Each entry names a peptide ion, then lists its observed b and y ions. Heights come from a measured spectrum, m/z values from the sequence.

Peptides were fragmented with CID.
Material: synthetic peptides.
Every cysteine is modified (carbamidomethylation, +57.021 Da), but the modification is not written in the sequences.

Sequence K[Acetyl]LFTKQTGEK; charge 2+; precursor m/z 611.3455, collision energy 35
276.155; 0.020 y2
284.197; 0.200 b2
333.177; 0.060 y3
431.265; 0.240 b3
434.225; 0.120 y4
469.751; 0.140 y8++
526.293; 0.110 y9++
532.313; 0.050 b4
538.293; 0.020 b9++
562.283; 0.120 y5
660.408; 0.030 b5
690.378; 0.170 y6
788.466; 0.080 b6
791.426; 0.410 y7
889.514; 0.070 b7
938.494; 1.000 y8
946.536; 0.150 b8
1051.578; 0.070 y9
1075.578; 0.190 b9

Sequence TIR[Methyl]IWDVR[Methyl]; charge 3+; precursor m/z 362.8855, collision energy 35
189.135; 0.010 y1
193.132; 0.010 b3++
215.139; 0.090 b2
249.674; 0.020 b4++
288.203; 0.250 y2
295.158; 0.040 y4++
342.713; 0.120 b5++
351.700; 0.020 y5++
385.256; 0.020 b3
400.227; 0.090 b6++
403.230; 0.210 y3
436.759; 1.000 y6++
493.301; 0.240 y7++
498.340; 0.050 b4
589.309; 0.030 y4

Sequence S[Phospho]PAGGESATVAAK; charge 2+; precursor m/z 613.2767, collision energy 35
218.150; 0.040 y2
265.058; 0.140 b2
289.187; 0.170 y3
336.096; 0.240 b3
388.255; 0.090 y4
393.117; 0.060 b4
450.138; 0.020 b5
481.251; 0.320 y11++
489.303; 0.110 y5
529.777; 0.140 y12++
560.340; 0.110 y6
579.181; 0.120 b6
647.372; 0.320 y7
666.213; 0.020 b7
776.415; 0.180 y8
833.436; 0.300 y9
838.298; 0.010 b9
890.458; 1.000 y10
937.366; 0.040 b10
961.495; 0.100 y11
1008.403; 0.030 b11
1079.441; 0.060 b12

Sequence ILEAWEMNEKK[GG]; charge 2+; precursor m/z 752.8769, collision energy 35
227.175; 0.120 b2
261.156; 0.200 y1
356.218; 0.180 b3
382.192; 0.010 y5++
389.251; 0.230 y2
427.255; 0.190 b4
446.713; 0.020 y6++
518.293; 0.180 y3
539.753; 0.060 y7++
575.271; 0.060 y8++
613.334; 0.240 b5
622.803; 0.040 b10++
632.336; 0.610 y4
639.793; 0.360 y9++
696.335; 0.860 y10++
742.377; 0.140 b6
763.377; 0.570 y5
873.417; 0.150 b7
892.419; 1.000 y6
987.460; 0.060 b8
1078.499; 0.780 y7
1116.503; 0.150 b9
1149.536; 0.440 y8
1244.598; 0.110 b10
1278.578; 0.260 y9
1391.662; 0.010 y10